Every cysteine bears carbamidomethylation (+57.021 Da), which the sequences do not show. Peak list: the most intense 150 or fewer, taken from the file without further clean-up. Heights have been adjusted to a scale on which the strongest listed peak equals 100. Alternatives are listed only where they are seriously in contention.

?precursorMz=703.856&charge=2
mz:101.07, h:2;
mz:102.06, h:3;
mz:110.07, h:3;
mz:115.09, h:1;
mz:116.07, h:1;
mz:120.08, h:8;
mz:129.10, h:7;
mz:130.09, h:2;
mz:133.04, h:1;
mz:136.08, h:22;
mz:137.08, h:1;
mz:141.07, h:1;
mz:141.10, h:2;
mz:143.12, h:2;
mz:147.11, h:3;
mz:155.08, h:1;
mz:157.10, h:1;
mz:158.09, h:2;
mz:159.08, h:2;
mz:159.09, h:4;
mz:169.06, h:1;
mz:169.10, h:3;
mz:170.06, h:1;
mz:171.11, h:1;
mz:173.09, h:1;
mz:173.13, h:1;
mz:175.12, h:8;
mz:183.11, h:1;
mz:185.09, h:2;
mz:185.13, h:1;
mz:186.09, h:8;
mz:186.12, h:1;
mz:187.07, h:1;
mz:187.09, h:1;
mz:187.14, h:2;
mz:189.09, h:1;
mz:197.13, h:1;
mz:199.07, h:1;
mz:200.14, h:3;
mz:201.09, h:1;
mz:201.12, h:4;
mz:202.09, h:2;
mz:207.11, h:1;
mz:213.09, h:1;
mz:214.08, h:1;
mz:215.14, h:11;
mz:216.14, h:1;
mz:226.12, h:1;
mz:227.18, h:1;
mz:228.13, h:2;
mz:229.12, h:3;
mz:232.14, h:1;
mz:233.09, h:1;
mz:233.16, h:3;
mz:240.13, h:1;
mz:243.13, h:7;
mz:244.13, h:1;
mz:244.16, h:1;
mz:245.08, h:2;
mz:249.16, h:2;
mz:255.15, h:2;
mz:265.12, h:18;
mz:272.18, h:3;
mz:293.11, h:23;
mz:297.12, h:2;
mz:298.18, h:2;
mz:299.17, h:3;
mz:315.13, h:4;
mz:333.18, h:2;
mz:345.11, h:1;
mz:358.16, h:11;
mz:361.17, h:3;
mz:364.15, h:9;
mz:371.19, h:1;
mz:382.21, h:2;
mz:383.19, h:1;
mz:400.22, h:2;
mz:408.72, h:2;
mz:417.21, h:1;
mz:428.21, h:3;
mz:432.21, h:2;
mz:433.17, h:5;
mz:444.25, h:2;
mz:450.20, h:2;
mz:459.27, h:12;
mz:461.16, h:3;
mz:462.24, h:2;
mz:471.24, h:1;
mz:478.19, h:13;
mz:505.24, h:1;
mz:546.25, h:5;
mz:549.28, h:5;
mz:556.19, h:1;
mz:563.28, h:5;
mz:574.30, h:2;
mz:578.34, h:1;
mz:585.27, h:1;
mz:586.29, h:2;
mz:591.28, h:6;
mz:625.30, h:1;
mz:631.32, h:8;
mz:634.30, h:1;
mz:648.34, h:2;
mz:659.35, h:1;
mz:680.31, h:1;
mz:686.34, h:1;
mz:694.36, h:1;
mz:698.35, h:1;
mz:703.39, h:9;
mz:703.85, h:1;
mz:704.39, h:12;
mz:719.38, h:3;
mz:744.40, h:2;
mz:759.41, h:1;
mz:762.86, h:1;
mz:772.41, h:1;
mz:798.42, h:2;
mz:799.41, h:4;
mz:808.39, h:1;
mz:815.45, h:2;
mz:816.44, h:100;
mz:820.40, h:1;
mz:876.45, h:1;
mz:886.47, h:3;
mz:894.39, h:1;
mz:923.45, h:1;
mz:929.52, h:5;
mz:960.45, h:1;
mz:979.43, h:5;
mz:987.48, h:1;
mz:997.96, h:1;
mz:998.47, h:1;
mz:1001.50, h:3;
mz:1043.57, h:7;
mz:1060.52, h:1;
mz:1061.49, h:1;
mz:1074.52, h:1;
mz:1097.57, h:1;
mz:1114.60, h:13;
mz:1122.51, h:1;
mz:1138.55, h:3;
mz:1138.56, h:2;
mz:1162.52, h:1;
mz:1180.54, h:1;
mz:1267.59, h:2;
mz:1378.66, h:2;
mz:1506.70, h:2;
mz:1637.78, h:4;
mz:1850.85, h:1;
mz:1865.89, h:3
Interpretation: YEANIPAVSTWR
Estimated confidence: 99%
Other contenders: none
Mods: none; Formula: C64H95N17O19; Theoretical neutral mass: 1405.6990 Da; Neutral mass: 1405.697 Da; Stretches of unproven order: Y1-E2, T10-W11
Matched peaks:
* 816.44 = y_7
* 293.11 = b_2
* 136.08 = Y immonium
* 265.12 = a_2
* 1114.60 = y_10
* 478.19 = b_4
* 364.15 = b_3
* 186.09 = internal-AN
* 175.12 = y_1
* 631.32 = y_5-NH3
* 1043.57 = y_9
* 591.28 = b_5
* 929.52 = y_8
* 563.28 = a_5
* 549.28 = y_4
* 159.09 = W immonium
* 315.13 = internal-EAN
* 799.41 = y_7-NH3
* 299.17 = internal-ANI
* 200.14 = internal-NI-CO
* 461.16 = b_4-NH3
* 169.10 = internal-PA
* 102.06 = E immonium
* 428.21 = internal-EANI
* 719.38 = y_6
* 648.34 = y_5
* 297.12 = internal-EAN-H2O
* 450.20 = a_4
* 462.24 = y_3
* 228.13 = internal-NI
* 408.72 = y_7 2+
* 141.10 = internal-PA-CO
* 158.09 = y_1-NH3
* 798.42 = y_7-H2O
* 143.12 = internal-AV-CO
* 137.08 = Y immonium M+1
* 201.09 = internal-EA
* 173.09 = internal-EA-CO
* 1097.57 = y_10-NH3
* 171.11 = internal-AV
* 187.09 = internal-AN M+1
* 189.09 = internal-ST

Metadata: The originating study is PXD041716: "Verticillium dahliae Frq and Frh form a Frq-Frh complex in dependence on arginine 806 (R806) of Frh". The sample under study is from Verticillium dahliae JR2. Mycelia grown 2 days in simulated xylem medium in light; GFP-trap pull-down; chloroform-methanol extraction; trypsin digestion with RapiGest; StageTip cleanup; LC-MS/MS on Q Exactive HF (HCD); MaxQuant/Perseus label-free analysis. The sample: strain: JR2; material: mycelium; medium: simulated xylem medium; time: 2 days; extract: GFP pull-down eluate. Proteins were proteolysed with trypsin. What were the spectra measured on? Q Exactive HF. Fragment peaks have been charge-reduced to 1+ wherever their charge could be determined.